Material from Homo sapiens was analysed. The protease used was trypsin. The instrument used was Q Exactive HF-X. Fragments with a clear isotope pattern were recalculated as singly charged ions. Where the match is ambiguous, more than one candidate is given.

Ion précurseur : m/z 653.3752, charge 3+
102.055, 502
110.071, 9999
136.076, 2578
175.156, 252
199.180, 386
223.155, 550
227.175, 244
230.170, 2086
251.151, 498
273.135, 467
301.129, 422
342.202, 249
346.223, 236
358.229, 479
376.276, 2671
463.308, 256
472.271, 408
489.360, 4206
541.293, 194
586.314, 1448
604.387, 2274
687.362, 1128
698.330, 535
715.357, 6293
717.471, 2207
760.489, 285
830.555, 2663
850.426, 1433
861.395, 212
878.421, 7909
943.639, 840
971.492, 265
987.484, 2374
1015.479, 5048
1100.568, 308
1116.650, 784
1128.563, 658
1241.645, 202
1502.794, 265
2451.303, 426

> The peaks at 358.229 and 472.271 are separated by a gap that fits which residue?
Subtraction gives 114.042, which matches the residue mass of asparagine (N) (114.043).

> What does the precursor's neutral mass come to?
1957.104 Da, where the mass equals 3 times (m/z − 1.00728).

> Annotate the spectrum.
immonium E at 102.055 | immonium H at 110.071 | immonium Y at 136.076 | int. IL-CO at 199.180 | int. HI-CO at 223.155 | int. IL at 227.175 | intact tag at 230.170 | int. HI at 251.151 | int. YH-CO at 273.135 | int. YH at 301.129 | int. LLD at 342.202 | b1 at 358.229 | y1 at 376.276 | b2 at 472.271 | y2 at 489.360 | b3 at 586.314 | y3 at 604.387 | a4 at 687.362 | b4-NH3 at 698.330 | b4 at 715.357 | y4 at 717.471 | y5 at 830.555 | a5 at 850.426 | b5-NH3 at 861.395 | b5 at 878.421 | y6 at 943.639 | a6 at 987.484 | b6 at 1015.479 | a7 at 1100.568 | b7 at 1128.563 | b8 at 1241.645

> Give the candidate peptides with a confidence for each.
[+229.1629]-QNNEYHILLDIK[+229.1629]
Confidence in the match: confident

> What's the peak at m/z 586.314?
The annotation at m/z 586.314 is b3, which stands for the first 3 residues (QNN), charge 1+.

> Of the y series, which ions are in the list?
y1, y2, y3, y4, y5 and y6.

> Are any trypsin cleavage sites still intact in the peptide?
Zero.